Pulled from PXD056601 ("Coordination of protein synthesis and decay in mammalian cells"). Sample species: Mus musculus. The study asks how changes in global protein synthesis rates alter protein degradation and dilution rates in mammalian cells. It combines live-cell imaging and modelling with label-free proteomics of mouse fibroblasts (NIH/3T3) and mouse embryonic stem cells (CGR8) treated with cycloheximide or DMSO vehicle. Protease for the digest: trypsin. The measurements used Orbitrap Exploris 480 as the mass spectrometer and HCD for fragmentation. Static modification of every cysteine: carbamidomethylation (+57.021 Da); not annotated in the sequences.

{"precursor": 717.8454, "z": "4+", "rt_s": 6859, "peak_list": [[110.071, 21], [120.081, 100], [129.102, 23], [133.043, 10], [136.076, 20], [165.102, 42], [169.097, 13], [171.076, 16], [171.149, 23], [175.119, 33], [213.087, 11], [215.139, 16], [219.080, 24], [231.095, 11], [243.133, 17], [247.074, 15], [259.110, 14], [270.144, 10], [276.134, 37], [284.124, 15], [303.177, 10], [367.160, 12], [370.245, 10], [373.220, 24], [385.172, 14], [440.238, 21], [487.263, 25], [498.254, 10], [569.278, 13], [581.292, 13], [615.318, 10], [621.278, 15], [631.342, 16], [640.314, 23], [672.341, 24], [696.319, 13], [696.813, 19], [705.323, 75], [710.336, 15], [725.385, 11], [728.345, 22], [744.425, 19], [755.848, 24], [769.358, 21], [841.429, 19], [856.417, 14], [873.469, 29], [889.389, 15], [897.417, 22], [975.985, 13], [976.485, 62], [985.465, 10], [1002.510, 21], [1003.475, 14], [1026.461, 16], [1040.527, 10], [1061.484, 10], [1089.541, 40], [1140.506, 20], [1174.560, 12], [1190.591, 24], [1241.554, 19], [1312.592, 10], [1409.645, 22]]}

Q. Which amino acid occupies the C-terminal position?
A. The residue is arginine (R).

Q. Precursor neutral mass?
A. A neutral mass of 2867.352 Da follows from (m/z − 1.00728) × 4.

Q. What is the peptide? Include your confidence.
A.
1) FQPGETLTEILETPATNEQEAEHQR [almost certain, 99%]

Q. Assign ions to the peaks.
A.
175.119 y1
303.177 y2
440.238 y3
569.278 y4
640.314 y5
769.358 y6
897.417 y7
1026.461 y8
1140.506 y9
1241.554 y10
621.278 y10 2+
1312.592 y11
1409.645 y12
705.323 y12 2+
755.848 y13 2+
276.134 b2
1003.475 b9
696.319 y12-H2O 2+
696.813 y12-NH3 2+
259.110 b2-NH3
856.417 b8-H2O
985.465 b9-H2O
169.097 int. PA
215.139 int. TL
243.133 int. EI
270.144 int. TPA
284.124 int. PGE
385.172 int. PGET
498.254 int. PGETL
110.071 immonium H
120.081 immonium F
Probable co-eluting peptide: AKVAPEEVSEVIFGHVLTAGCGQNPTR/4 at m/z 717.37, with b4 370.245, y3 373.220, y4 487.263, y5 615.318, y6 672.341, b7 725.385, y8 889.389, b10 1040.527, y10 1061.484, y11 1174.560